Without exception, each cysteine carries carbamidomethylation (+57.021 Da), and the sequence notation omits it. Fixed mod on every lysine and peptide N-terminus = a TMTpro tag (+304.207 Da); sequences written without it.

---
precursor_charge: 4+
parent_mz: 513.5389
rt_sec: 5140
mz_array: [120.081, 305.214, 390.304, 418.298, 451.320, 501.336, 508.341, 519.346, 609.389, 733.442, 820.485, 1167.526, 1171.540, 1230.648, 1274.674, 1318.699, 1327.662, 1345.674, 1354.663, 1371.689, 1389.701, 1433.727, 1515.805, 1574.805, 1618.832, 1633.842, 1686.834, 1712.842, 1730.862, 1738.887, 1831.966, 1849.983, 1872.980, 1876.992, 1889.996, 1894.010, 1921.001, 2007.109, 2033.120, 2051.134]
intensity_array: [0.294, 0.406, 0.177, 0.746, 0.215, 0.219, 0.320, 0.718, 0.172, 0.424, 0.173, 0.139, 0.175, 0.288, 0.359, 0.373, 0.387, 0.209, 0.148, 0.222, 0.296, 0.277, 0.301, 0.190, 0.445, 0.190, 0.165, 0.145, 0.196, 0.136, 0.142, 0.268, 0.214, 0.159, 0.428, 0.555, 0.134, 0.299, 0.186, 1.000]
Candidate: unknown
Neutral mass: 2050.126 Da

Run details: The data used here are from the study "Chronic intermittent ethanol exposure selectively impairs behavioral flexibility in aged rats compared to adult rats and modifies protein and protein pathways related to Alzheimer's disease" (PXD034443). Sample from Rattus norvegicus. Conditions of this sample: material: hippocampus; time: aged (70 weeks old at start); tmt mix: ethanol gavage and water gavage rats; fraction: 15. Enzymatic digestion was performed using trypsin. Note that the instrument was Q Exactive HF.